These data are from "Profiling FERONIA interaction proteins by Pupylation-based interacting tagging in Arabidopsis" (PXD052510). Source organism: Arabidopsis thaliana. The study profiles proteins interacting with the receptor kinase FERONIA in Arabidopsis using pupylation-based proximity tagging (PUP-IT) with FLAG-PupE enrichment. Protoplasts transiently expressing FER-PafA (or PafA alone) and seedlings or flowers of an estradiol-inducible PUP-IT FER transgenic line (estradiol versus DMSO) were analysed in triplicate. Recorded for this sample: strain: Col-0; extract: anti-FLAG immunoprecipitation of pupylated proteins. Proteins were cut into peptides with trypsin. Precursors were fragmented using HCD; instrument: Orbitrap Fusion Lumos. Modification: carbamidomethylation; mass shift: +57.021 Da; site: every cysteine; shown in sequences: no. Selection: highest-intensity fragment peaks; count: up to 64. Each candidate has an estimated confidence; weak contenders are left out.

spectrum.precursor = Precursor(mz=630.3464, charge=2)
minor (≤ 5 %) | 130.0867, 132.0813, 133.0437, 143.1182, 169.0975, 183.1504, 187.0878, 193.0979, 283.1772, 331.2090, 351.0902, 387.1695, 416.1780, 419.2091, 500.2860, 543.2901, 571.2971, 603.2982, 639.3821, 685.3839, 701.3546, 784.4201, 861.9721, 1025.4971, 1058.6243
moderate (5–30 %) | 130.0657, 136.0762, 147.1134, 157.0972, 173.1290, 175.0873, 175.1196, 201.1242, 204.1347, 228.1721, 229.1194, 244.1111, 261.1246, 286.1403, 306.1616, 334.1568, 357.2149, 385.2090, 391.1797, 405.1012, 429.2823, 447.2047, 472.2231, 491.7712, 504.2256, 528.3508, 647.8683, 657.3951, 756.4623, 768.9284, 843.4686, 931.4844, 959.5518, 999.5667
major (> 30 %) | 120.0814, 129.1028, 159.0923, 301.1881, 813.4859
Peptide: [Acetyl]-AFWGVEVKPGK
Probability: 99%
Monoisotopic mass: 1258.6710 Da | Precursor error: +5.7 ppm | Intensity explained: 80% | Cleavages seen: 9 of 10 | Observed mass: 1258.678 Da | Order not shown by the fragments: A1-F2
Marked peaks: 147.1134: y1 | 204.1347: y2 | 301.1881: y3 | 429.2823: y4 | 528.3508: y5 | 657.3951: y6 | 756.4623: y7 | 813.4859: y8 | 999.5667: y9 | 500.2860: y9++ | 261.1246: b2 | 447.2047: b3 | 504.2256: b4 | 603.2982: b5 | 129.1028: y1-H2O | 130.0867: y1-NH3 | 283.1772: y3-H2O | 639.3821: y6-H2O | 491.7712: y9-NH3++ | 419.2091: a3 | 157.0972: GV internal | 201.1242: VE-CO internal | 228.1721: VK internal | 229.1194: VE internal | 244.1111: WG internal | 286.1403: GVE internal | 306.1616: FW-CO internal | 334.1568: FW internal | 357.2149: EVK internal | 385.2090: GVEV internal | 391.1797: FWG internal | 472.2231: WGVE internal | 120.0814: immonium F | 159.0923: immonium W